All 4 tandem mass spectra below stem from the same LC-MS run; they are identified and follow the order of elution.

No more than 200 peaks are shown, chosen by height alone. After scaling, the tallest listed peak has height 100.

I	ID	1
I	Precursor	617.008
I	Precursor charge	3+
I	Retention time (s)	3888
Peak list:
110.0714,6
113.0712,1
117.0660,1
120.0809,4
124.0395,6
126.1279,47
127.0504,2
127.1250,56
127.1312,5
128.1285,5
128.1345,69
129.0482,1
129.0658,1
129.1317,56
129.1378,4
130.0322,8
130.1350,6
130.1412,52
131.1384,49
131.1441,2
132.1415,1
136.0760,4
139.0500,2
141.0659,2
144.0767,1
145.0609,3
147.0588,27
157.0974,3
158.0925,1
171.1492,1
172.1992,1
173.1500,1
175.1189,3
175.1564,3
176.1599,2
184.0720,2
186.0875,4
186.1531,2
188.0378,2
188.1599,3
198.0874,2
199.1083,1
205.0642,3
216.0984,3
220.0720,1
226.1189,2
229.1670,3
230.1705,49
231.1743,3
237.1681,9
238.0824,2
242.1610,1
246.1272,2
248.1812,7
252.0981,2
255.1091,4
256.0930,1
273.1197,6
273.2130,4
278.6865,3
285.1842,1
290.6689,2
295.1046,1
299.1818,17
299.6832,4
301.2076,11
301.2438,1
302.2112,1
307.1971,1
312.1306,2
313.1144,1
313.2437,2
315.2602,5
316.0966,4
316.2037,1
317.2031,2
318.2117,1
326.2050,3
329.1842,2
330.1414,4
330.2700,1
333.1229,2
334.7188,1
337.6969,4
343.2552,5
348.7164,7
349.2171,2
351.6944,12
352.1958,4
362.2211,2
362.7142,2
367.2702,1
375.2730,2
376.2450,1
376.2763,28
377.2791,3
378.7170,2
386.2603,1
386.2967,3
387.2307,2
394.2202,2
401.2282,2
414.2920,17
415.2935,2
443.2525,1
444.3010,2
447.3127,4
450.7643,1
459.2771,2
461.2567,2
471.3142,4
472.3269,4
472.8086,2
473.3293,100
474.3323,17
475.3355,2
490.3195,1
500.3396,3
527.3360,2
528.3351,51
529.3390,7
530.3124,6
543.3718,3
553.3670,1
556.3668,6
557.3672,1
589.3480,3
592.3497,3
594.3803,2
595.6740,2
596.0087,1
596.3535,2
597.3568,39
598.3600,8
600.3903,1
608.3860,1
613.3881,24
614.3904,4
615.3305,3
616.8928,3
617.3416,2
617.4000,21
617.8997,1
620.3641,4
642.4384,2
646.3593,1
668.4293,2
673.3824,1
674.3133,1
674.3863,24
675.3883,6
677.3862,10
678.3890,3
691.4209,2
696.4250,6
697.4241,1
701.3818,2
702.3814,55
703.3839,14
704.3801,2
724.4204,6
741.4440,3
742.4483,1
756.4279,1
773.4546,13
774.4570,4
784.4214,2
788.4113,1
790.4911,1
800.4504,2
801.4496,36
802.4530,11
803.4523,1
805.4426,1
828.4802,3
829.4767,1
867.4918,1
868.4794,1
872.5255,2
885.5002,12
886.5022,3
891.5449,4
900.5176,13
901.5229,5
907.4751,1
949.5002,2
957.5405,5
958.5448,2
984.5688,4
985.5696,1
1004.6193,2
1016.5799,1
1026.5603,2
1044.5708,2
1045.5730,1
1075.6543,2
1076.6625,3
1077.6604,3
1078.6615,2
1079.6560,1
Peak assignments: y1 (376.2763) | y2 (473.3293) | y2++ (237.1681) | y3 (620.3641) | y4 (677.3862) | y5 (805.4426) | y7 (949.5002) | b1 (301.2076) | b2 (414.2920) | b3 (528.3351) | b4 (702.3814) | b5 (801.4496) | b6 (900.5176) | b7 (957.5405) | b8 (1044.5708) | y3-CH4SO (556.3668) | y4-CH4SO (613.3881) | y5-CH4SO (741.4440) | y5-NH3 (788.4113) | y6-CH4SO (828.4802) | y7-CH4SO (885.5002) | y8-CH4SO (984.5688) | b5-NH3 (784.4214) | b8-H2O (1026.5603) | a1 (273.2130) | a2 (386.2967) | a3 (500.3396) | a4 (674.3863) | a5 (773.4546) | a6 (872.5255) | a8 (1016.5799) | prec-CH4SO+++ (595.6740) | int GS-CO (117.0660) | int GS-H2O (127.0504) | int GS (145.0609) | int VG (157.0974) | int QG-CO (158.0925) | int QG (186.0875) | int SQ-H2O (198.0874) | int GM[+15.9949] (205.0642) | int SQ (216.0984) | int GSQ-H2O (255.1091) | int GSQ (273.1197) | int GSQG (330.1414) | int QGM[+15.9949] (333.1229) | whole tag (230.1705) | tag reporter (126.1279) | tag reporter (127.1250) | tag reporter (127.1312) | tag reporter (128.1285) | tag reporter (128.1345) | tag reporter (129.1317) | tag reporter (129.1378) | tag reporter (130.1350) | tag reporter (130.1412) | tag reporter (131.1384) | tag reporter (131.1441) | tag reporter iso1 (132.1415) | whole tag iso1 (231.1743) | b1 iso1 (302.2112) | y1 iso1 (377.2791) | b2 iso1 (415.2935) | y2 iso1 (474.3323) | y2 iso2 (475.3355) | b3 iso1 (529.3390) | y3-CH4SO iso1 (557.3672) | prec-CH4SO+++ iso1 (596.0087) | y4-CH4SO iso1 (614.3904) | a4 iso1 (675.3883) | y4 iso1 (678.3890) | b4 iso1 (703.3839) | y5-CH4SO iso1 (742.4483) | a5 iso1 (774.4570) | b5 iso1 (802.4530) | b5 iso2 (803.4523) | y6-CH4SO iso1 (829.4767) | y7-CH4SO iso1 (886.5022) | b6 iso1 (901.5229) | b7 iso1 (958.5448) | y8-CH4SO iso1 (985.5696) | b8 iso1 (1045.5730)
Possible peptides:
- [+229.1629]-ALNC[+71.0371]VVGSQGM[+15.9949]PK[+229.1629] 0.90

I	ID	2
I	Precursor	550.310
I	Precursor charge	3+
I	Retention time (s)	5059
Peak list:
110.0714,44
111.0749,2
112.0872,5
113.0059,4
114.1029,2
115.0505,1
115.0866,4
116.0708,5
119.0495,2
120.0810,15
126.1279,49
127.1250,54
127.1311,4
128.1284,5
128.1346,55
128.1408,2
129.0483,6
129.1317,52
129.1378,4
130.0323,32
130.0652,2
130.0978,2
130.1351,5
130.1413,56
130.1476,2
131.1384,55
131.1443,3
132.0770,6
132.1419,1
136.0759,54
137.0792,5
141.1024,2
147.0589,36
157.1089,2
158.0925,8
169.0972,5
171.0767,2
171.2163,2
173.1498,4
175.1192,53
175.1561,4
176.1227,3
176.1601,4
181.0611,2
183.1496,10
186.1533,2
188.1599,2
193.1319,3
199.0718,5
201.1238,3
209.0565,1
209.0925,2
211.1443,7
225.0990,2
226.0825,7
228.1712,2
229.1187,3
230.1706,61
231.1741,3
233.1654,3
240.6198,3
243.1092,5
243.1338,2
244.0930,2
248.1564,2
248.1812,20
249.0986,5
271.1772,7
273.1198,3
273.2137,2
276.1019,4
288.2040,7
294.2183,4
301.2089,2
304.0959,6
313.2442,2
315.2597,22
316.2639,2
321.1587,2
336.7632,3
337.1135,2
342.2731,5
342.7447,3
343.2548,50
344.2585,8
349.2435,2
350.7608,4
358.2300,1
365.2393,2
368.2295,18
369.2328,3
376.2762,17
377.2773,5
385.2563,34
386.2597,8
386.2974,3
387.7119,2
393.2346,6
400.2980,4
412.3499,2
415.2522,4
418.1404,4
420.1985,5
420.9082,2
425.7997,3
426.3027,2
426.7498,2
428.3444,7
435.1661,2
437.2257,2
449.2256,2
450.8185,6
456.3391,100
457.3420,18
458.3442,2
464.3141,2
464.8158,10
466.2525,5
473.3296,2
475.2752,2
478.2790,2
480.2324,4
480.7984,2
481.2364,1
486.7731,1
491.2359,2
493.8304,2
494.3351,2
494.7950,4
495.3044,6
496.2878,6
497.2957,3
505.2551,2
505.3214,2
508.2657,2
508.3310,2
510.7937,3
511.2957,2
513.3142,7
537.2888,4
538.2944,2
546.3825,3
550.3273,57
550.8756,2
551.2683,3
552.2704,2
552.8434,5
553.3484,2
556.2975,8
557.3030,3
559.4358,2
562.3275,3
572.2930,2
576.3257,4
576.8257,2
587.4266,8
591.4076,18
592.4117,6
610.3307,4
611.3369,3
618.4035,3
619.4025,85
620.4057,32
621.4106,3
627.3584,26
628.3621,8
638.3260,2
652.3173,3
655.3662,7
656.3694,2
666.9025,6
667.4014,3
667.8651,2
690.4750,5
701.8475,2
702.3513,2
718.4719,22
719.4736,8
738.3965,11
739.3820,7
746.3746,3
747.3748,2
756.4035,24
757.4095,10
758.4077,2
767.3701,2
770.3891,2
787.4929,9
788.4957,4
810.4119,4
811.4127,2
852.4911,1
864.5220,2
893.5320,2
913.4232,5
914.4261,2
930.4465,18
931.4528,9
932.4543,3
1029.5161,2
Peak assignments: y1 (175.1192) | y2 (288.2040) | y3 (385.2563) | y3++ (193.1319) | y4 (513.3142) | y5 (627.3584) | y6 (756.4035) | y7 (930.4465) | y8 (1029.5161) | b1 (343.2548) | b2 (456.3391) | b3 (619.4025) | b4 (718.4719) | y1-H2O (157.1089) | y1-NH3 (158.0925) | y2-NH3 (271.1772) | y3-NH3 (368.2295) | y4-H2O (495.3044) | y4-NH3 (496.2878) | y5-NH3 (610.3307) | y6-H2O (738.3965) | y7-NH3 (913.4232) | a1 (315.2597) | a2 (428.3444) | a3 (591.4076) | a4 (690.4750) | int PL-CO (183.1496) | int PL (211.1443) | int EN-H2O (226.0825) | int NQ (243.1092) | int EN (244.0930) | int C[+71.0371]E-CO (276.1019) | int C[+71.0371]E (304.0959) | int C[+71.0371]EN (418.1404) | immonium R-NH3 (112.0872) | immonium Y (136.0759) | whole tag (230.1706) | tag reporter (126.1279) | tag reporter (127.1250) | tag reporter (127.1311) | tag reporter (128.1284) | tag reporter (128.1346) | tag reporter (128.1408) | tag reporter (129.1317) | tag reporter (129.1378) | tag reporter (130.1351) | tag reporter (130.1413) | tag reporter (130.1476) | tag reporter (131.1384) | tag reporter (131.1443) | tag reporter iso1 (132.1419) | immonium Y iso1 (137.0792) | y1 iso1 (176.1227) | whole tag iso1 (231.1741) | a1 iso1 (316.2639) | b1 iso1 (344.2585) | y3-NH3 iso1 (369.2328) | y3 iso1 (386.2597) | b2 iso1 (457.3420) | b2 iso2 (458.3442) | y4-NH3 iso1 (497.2957) | a3 iso1 (592.4117) | y5-NH3 iso1 (611.3369) | b3 iso1 (620.4057) | b3 iso2 (621.4106) | y5 iso1 (628.3621) | b4 iso1 (719.4736) | y6 iso1 (757.4095) | y6 iso2 (758.4077) | y7-NH3 iso1 (914.4261) | y7 iso1 (931.4528) | y7 iso2 (932.4543)
Possible peptides:
- [+229.1629]-ILYVC[+71.0371]ENQPLR via the M+1 peak 0.90

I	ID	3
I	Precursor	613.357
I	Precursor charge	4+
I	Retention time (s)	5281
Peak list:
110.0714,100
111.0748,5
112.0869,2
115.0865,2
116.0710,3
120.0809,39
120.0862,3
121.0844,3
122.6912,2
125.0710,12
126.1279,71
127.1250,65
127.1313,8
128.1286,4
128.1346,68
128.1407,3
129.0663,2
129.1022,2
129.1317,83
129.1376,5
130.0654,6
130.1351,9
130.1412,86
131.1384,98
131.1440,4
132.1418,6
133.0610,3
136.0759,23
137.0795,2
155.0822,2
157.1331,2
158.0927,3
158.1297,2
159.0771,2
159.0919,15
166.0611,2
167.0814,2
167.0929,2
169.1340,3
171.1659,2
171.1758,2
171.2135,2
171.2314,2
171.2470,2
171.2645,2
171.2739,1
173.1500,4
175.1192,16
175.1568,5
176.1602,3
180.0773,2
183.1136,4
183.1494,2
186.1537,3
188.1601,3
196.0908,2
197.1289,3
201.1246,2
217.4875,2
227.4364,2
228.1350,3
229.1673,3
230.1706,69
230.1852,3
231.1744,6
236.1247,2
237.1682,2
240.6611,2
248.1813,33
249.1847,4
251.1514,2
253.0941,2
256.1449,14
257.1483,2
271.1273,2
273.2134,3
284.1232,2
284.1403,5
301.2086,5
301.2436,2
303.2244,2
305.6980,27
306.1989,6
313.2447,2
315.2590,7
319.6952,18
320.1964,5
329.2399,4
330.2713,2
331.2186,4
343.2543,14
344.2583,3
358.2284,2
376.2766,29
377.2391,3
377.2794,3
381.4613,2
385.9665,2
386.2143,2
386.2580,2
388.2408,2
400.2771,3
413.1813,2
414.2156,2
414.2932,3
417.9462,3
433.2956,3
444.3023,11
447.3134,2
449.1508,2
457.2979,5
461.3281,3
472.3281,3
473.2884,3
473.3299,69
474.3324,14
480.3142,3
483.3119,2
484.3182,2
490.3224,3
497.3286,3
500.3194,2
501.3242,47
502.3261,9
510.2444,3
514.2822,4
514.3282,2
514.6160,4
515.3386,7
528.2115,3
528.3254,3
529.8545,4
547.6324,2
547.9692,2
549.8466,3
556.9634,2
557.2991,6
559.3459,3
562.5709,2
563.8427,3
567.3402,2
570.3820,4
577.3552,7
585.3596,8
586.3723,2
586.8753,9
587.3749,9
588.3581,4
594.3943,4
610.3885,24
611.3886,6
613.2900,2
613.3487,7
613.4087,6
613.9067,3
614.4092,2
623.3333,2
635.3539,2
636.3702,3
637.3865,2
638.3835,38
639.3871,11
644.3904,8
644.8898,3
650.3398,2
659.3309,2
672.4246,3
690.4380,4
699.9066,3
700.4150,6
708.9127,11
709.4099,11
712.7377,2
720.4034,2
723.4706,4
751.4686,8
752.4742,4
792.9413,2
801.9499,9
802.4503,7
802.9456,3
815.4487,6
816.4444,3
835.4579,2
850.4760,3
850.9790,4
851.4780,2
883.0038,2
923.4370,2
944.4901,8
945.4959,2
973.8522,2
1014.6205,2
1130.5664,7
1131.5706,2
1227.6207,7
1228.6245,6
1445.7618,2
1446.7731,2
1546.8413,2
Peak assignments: y1 (376.2766) | y2 (473.3299) | y2++ (237.1682) | y3 (588.3581) | y5++ (529.8545) | y6++ (586.8753) | y7++ (644.3904) | y8++ (708.9127) | y9++ (801.9499) | y10++ (850.4760) | b1 (343.2543) | b2 (444.3023) | b3 (501.3242) | b4 (638.3835) | b4++ (319.6952) | b5 (751.4686) | y8-H2O++ (699.9066) | y9-H2O++ (792.9413) | b3-H2O (483.3119) | a1 (315.2590) | a4 (610.3885) | a5 (723.4706) | int TG (159.0771) | int NL (228.1350) | int HL (251.1514) | int PW-CO (256.1449) | int PW (284.1403) | int PWE (413.1813) | int PWED (528.2115) | immonium H (110.0714) | immonium W (159.0919) | whole tag (230.1706) | tag reporter (126.1279) | tag reporter (127.1250) | tag reporter (127.1313) | tag reporter (128.1286) | tag reporter (128.1346) | tag reporter (128.1407) | tag reporter (129.1317) | tag reporter (129.1376) | tag reporter (130.1351) | tag reporter (130.1412) | tag reporter (131.1384) | tag reporter (131.1440) | immonium H iso1 (111.0748) | tag reporter iso1 (132.1418) | whole tag iso1 (231.1744) | int PW-CO iso1 (257.1483) | b4++ iso1 (320.1964) | b1 iso1 (344.2583) | y1 iso1 (377.2794) | y2 iso1 (474.3324) | b3 iso1 (502.3261) | y6++ iso1 (587.3749) | a4 iso1 (611.3886) | b4 iso1 (639.3871) | y7++ iso1 (644.8898) | y8++ iso1 (709.4099) | b5 iso1 (752.4742) | y9++ iso1 (802.4503) | y9++ iso2 (802.9456) | y10++ iso1 (850.9790) | y10++ iso2 (851.4780)
Possible peptides:
- [TMT6plex]-LTGHLPWEDNLK[TMT6plex]DPK[TMT6plex] 0.99

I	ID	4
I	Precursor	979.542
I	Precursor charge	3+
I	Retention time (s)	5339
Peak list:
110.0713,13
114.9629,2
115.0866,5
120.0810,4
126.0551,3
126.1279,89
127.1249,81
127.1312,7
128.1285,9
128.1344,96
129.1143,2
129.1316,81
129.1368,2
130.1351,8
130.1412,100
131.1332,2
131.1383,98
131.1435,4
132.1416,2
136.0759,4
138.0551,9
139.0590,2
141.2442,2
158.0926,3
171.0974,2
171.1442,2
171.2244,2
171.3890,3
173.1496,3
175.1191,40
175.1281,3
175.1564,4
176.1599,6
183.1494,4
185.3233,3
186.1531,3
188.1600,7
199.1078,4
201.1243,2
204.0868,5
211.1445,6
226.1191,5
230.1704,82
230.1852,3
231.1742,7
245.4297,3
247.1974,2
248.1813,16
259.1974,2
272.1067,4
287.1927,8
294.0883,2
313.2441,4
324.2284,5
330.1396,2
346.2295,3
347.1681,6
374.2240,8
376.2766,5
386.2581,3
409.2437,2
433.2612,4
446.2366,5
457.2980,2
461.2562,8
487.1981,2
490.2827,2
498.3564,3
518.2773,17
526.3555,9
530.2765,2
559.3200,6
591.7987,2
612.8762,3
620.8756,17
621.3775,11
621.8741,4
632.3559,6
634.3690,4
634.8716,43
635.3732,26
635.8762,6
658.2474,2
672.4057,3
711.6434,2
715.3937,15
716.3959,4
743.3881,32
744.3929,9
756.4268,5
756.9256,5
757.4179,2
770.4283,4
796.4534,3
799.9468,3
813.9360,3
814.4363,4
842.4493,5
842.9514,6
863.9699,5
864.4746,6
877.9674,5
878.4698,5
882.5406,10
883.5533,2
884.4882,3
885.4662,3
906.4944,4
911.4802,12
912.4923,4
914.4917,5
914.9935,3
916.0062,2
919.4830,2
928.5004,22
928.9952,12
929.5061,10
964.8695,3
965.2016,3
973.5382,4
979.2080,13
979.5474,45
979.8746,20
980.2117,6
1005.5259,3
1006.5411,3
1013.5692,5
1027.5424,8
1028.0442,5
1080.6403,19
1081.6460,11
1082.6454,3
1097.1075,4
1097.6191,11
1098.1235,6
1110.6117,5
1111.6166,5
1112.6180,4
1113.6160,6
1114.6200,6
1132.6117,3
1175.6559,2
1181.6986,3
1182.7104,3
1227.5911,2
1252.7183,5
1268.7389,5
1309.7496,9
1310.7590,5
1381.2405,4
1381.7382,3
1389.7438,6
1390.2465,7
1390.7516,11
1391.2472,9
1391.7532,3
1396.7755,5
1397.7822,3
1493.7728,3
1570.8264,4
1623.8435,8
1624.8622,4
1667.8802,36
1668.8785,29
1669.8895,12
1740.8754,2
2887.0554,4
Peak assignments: y1 (175.1191) | y3 (347.1681) | y4 (446.2366) | y5 (559.3200) | y6 (672.4057) | y8 (882.5406) | y10 (1080.6403) | y11 (1181.6986) | y12 (1252.7183) | y13 (1309.7496) | y14 (1396.7755) | y15 (1570.8264) | y16 (1667.8802) | y19++ (1097.1075) | b1 (287.1927) | b2 (374.2240) | b3 (461.2562) | b4 (518.2773) | b6 (743.3881) | b8 (911.4802) | b9 (1268.7389) | b9++ (634.8716) | b11++ (770.4283) | b12++ (813.9360) | b13++ (842.4493) | b14++ (877.9674) | b17++ (1027.5424) | b19++ (1132.6117) | b24++ (1381.2405) | y1-NH3 (158.0926) | y3-NH3 (330.1396) | b15-H2O++ (919.4830) | a1 (259.1974) | a2 (346.2295) | a3 (433.2612) | a4 (490.2827) | a6 (715.3937) | prec-NH3+++ (973.5382) | prec+++ (979.2080) | int PL-CO (183.1494) | int TP (199.1078) | int PL (211.1445) | int PQ (226.1191) | int PC[+71.0371] (272.1067) | int PLL (324.2284) | int PTPL (409.2437) | int PC[+71.0371]SGA (487.1981) | int PAK[+229.1629] (526.3555) | int K[+229.1629]PC[+71.0371]S (716.3959) | int PAK[+229.1629]PC[+71.0371]S (884.4882) | immonium R (129.1143) | whole tag (230.1704) | tag reporter (126.1279) | tag reporter (127.1249) | tag reporter (127.1312) | tag reporter (128.1285) | tag reporter (128.1344) | tag reporter (129.1316) | tag reporter (129.1368) | tag reporter (130.1351) | tag reporter (130.1412) | tag reporter (131.1332) | tag reporter (131.1383) | tag reporter (131.1435) | tag reporter iso1 (132.1416) | whole tag iso1 (231.1742) | b9++ iso1 (635.3732) | b9++ iso2 (635.8762) | b6 iso1 (744.3929) | b12++ iso1 (814.4363) | b13++ iso1 (842.9514) | b14++ iso1 (878.4698) | prec+++ iso1 (979.5474) | prec+++ iso2 (979.8746) | prec+++ iso3 (980.2117) | b17++ iso1 (1028.0442) | y10 iso1 (1081.6460) | y10 iso2 (1082.6454) | y11 iso1 (1182.7104) | y13 iso1 (1310.7590) | b24++ iso1 (1381.7382) | y14 iso1 (1397.7822) | y16 iso1 (1668.8785) | y16 iso2 (1669.8895)
Possible peptides:
- [+229.1629]-GSSGPQPAK[+229.1629]PC[+71.0371]SGATPTPLLLVGDR via the M+1 peak 0.90

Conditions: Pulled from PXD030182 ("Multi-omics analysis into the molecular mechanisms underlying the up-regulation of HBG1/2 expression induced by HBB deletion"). The sample was sourced from Homo sapiens. FASP trypsin digestion, 6-plex TMT labelling, HPLC peptide fractionation, TiO2 phosphopeptide enrichment; nano-LC (EASY-nLC 1000) C18 gradient with formic acid/acetonitrile, Orbitrap Exploris 480, DDA top-15 HCD. Experimental condition: strain: HUDEP2; material: cells; mixed conditions: wild type and HBB knockout. Proteins were digested with trypsin. Frag. method: HCD.